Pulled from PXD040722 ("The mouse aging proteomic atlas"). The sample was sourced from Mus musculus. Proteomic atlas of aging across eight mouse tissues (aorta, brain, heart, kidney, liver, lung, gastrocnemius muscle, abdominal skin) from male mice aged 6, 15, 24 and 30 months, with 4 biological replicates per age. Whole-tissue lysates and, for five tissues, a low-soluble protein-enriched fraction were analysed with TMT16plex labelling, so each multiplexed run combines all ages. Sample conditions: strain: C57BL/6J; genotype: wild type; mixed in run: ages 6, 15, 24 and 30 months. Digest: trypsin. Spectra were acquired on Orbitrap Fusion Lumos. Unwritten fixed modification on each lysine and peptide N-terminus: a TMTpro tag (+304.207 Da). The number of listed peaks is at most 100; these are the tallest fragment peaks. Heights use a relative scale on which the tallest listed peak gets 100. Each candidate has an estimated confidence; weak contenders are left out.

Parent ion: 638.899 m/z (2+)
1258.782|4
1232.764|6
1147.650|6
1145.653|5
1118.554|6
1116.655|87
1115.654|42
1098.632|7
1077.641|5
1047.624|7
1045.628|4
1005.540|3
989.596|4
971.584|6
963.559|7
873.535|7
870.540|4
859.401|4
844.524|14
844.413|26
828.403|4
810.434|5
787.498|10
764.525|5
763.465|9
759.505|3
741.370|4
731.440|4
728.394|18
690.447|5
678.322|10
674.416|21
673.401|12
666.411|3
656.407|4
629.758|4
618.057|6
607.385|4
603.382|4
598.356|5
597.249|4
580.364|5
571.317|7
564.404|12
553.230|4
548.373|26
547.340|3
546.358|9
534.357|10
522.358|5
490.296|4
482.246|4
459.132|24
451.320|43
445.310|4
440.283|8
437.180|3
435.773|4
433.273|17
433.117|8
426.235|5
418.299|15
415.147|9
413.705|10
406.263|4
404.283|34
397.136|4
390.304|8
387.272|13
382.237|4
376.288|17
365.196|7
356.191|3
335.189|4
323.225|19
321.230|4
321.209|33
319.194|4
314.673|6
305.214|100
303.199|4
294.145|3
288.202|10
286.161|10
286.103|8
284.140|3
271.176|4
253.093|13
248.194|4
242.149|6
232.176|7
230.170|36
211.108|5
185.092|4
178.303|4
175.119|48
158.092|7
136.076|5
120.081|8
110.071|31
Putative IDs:
1) QLQLTTIR (99%)
Modified residues: only the fixed ones; Theoretical neutral mass: 1275.7835 Da; Explained intensity: 24%; Bond coverage: 6 of 7; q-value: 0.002; From protein: GPI inositol-deacylase (Pgap1, Q3UUQ7); Residues: 290-297; Taxon: Mus musculus; Order taken from the database: none
Matched peaks: 175.119 [y1], 288.202 [y2], 490.296 [y4], 603.382 [y5], 731.440 [y6], 844.524 [y7], 433.273 [b1], 546.358 [b2], 674.416 [b3], 787.498 [b4], 989.596 [b6], 158.092 [y1-NH3], 271.176 [y2-NH3], 656.407 [b3-H2O], 870.540 [b5-H2O], 971.584 [b6-H2O], 759.505 [a4], 305.214 [intact tag]